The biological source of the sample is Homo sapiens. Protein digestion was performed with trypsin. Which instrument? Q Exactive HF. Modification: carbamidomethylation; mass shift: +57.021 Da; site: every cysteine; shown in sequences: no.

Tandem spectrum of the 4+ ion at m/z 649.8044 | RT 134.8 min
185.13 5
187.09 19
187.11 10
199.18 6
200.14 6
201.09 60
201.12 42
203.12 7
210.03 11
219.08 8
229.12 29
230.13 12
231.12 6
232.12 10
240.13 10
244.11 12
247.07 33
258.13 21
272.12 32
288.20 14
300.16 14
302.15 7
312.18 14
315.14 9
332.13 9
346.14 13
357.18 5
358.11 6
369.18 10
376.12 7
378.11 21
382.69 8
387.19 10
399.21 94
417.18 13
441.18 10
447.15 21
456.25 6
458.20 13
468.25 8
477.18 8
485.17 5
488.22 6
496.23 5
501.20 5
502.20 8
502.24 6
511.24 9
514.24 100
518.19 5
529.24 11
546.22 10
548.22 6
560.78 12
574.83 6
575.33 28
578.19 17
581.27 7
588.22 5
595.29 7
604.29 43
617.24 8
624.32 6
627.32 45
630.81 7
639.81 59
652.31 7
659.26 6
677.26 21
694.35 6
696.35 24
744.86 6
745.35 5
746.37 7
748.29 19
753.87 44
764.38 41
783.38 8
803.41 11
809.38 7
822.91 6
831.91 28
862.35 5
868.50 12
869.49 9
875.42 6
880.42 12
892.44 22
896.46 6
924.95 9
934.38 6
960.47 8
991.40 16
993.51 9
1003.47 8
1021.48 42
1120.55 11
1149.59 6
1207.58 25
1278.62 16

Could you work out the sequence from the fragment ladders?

Precursor: m/z 649.8044; charge: 4+; neutral mass: 2595.188 Da.

y series, C-terminal residue first, counted from water plus a proton (19.018):
y2 312.18: +293.16 = a mass that would fit H + R
y3 399.21: +87.03 = S
y4 514.24: +115.03 = perhaps D
y5 627.32: +113.08 = L/I
y6 764.38: +137.06 = H
y7 892.44: +128.06 = Q
y8 1021.48: +129.04 = E
y9 1120.55: +99.07 = V
y10 1207.58: +87.03 = S
y11 1278.62: +71.04 = A
From: last y ion; to: whole peptide (MH+); difference: 1317.58 = an unresolved gap

b series, N-terminal residue first, counted from a proton (1.007):
b2 201.09: +200.08 = a mass that would fit A + E
b3 332.13: +131.04 = M
b4 447.15: +115.02 = D
b5 578.19: +131.04 = M
b6 677.26: +99.07 = V
b7 748.29: +71.03 = A
b8 934.38: +186.09 = W
b9 991.40: +57.02 = G

Given the precursor mass, the b ion at 991.40 and the y ion at 1278.62 break bonds that are 327.18 apart: an unresolved gap

Putting the steps together: <gap 200.08>MDMVAWG<gap 327.18>ASVEQHL<gap 115.03>S<gap 293.16>. This is not a full sequence. L stands for leucine or isoleucine, which have the same mass.

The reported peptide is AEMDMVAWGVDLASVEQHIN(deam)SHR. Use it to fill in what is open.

200.08 = AE (calculated 200.080)
327.18 = VDL (calculated 327.179)
115.03 = N(deam) (calculated 115.027)
293.16 = HR (calculated 293.160)
Total: 2595.185 Da calculated, 2595.188 Da from the precursor.

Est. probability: 99%
Matched peaks: {"y2": 312.18, "y3": 399.21, "y4": 514.24, "y5": 627.32, "y6": 764.38, "y6 2+": 382.69, "y7": 892.44, "y8": 1021.48, "y8 2+": 511.24, "y9": 1120.55, "y9 2+": 560.78, "y10": 1207.58, "y10 2+": 604.29, "y11": 1278.62, "y11 2+": 639.81, "y12 2+": 696.35, "y13 2+": 753.87, "y15 2+": 831.91, "y16 2+": 924.95, "y17 2+": 960.47, "b2": 201.09, "b3": 332.13, "b4": 447.15, "b5": 578.19, "b6": 677.26, "b7": 748.29, "b8": 934.38, "b9": 991.40, "y4-H2O": 496.23, "y6-H2O": 746.37, "y7-NH3": 875.42, "y8-H2O": 1003.47, "y8-H2O 2+": 502.24, "y10-H2O 2+": 595.29, "y11-H2O 2+": 630.81, "y13-H2O 2+": 744.86, "y13-NH3 2+": 745.35, "y15-H2O 2+": 822.91, "b6-H2O": 659.26, "int(LA)": 185.13, "int(SV)": 187.11, "int(DL-CO)": 201.12, "int(MV-CO)": 203.12, "int(MD-CO)": 219.08, "int(DL)": 229.12, "int(AW-CO)": 230.13, "int(MV)": 231.12, "int(WG)": 244.11, "int(MD)": 247.07, "int(AW)": 258.13, "int(GVD)": 272.12, "int(DLA)": 300.16, "int(MVA)": 302.15, "int(AWG)": 315.14, "int(DMV)": 346.14, "int(VEQ)": 357.18, "int(EMD-H2O)": 358.11, "int(EMD)": 376.12, "int(MDM)": 378.11, "int(DLAS)": 387.19, "int(DMVA)": 417.18, "int(WGVD)": 458.20, "int(MDMV)": 477.18}